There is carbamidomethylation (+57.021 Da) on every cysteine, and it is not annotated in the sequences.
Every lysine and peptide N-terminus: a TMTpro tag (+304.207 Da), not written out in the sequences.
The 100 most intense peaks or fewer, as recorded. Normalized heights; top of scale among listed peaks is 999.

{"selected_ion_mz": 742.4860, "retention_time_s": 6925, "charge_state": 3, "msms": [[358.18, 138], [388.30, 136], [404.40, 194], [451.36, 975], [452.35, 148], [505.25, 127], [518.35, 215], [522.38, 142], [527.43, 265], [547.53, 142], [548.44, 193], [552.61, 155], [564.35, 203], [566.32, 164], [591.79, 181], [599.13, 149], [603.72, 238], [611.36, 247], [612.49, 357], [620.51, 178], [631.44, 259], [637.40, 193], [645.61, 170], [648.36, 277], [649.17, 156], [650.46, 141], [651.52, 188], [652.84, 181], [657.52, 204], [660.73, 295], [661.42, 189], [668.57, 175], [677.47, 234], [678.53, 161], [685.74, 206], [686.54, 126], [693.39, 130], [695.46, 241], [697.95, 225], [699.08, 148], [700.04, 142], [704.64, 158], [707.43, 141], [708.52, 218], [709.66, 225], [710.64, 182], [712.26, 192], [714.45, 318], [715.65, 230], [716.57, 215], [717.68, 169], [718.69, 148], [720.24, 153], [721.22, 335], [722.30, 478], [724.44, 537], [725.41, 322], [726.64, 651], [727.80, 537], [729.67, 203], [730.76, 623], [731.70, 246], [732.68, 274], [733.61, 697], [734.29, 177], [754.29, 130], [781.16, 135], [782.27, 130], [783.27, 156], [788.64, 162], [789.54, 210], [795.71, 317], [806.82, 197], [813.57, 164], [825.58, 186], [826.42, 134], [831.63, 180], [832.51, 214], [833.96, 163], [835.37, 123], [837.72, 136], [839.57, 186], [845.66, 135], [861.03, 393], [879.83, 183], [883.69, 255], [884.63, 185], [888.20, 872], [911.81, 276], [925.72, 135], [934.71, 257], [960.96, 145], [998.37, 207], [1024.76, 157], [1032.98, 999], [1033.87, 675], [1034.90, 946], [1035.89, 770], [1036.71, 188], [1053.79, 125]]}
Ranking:
* VNLLSVLEAVKK - very strong, 99%
Mods: only the fixed ones
Elemental formula: C84[13C]21H184N18[15N]6O26
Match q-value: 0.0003
Stretches of unproven order: L4-S5, V6-L7, A9-V10
Peak identities: 451.36 y1 | 888.20 b11(2+) | 911.81 y11(2+) | 631.44 b3 | 883.69 y2 | 697.95 y7(2+) | 518.35 b2 | 404.40 b1 | 884.63 y2 isotope | 831.63 b5 | 452.35 y1 isotope | 522.38 b7(2+) | 1053.79 y4

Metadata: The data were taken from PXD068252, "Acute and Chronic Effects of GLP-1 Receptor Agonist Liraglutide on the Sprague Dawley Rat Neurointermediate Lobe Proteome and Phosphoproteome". Taxon: Rattus norvegicus. The sample: material: neurointermediate lobe of pituitary; strain: Sprague Dawley; fraction: 12. The digest was prepared with trypsin. Acquired on Orbitrap Fusion Lumos with CID. Fragment masses are of low resolution, good to about 0.5 m/z.